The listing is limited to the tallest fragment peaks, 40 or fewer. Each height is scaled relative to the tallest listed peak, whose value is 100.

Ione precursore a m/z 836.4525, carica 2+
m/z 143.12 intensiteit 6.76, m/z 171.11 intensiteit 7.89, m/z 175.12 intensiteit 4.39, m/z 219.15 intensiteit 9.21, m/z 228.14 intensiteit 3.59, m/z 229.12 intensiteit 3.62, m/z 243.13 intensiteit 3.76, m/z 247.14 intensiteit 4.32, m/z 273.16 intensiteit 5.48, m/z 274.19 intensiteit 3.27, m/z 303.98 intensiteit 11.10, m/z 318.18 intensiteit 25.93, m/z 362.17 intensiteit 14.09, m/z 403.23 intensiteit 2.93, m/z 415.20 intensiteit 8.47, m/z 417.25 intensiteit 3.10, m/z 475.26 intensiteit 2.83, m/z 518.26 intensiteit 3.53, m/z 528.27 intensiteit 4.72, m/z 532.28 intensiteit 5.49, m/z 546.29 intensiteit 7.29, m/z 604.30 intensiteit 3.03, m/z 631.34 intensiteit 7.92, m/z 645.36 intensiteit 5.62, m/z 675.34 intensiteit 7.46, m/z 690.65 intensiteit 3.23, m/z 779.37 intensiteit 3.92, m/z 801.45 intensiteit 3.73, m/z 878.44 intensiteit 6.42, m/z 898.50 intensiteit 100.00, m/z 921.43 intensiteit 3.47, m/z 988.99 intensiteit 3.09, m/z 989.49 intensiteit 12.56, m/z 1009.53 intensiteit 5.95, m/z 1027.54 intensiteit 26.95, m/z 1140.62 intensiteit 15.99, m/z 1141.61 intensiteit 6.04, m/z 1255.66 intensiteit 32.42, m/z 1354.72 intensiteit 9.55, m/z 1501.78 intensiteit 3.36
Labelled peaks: 175.12 -> y1, 274.19 -> y2, 403.23 -> y3, 518.26 -> y4, 631.34 -> y5, 801.45 -> y7, 898.50 -> y8, 1027.54 -> y9, 1140.62 -> y10, 1255.66 -> y11, 1354.72 -> y12, 1501.78 -> y13, 171.11 -> b2, 318.18 -> b3, 417.25 -> b4, 532.28 -> b5, 645.36 -> b6, 1009.53 -> y9-H2O, 143.12 -> a2, 219.15 -> internal-VF-CO, 229.12 -> internal-DL, 243.13 -> internal-LE, 247.14 -> internal-VF, 362.17 -> internal-FVD, 475.26 -> internal-FVDL
Best hit: AVFVDLEPAVIDEVR
ID confidence: 0.99
Share of listed intensity explained: 78%
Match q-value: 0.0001
Protein's organism: Danio rerio
Residues the ladder does not order: A1-V2, A9-V10

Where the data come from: The sample comes from Danio rerio. Experimental condition: material: photoreceptor outer segments (retina); genotype: bbs1 knockout; time: adult, 5 months; extract: sucrose gradient enriched outer segments. The digestion used trypsin. Setup: Q Exactive HF, HCD.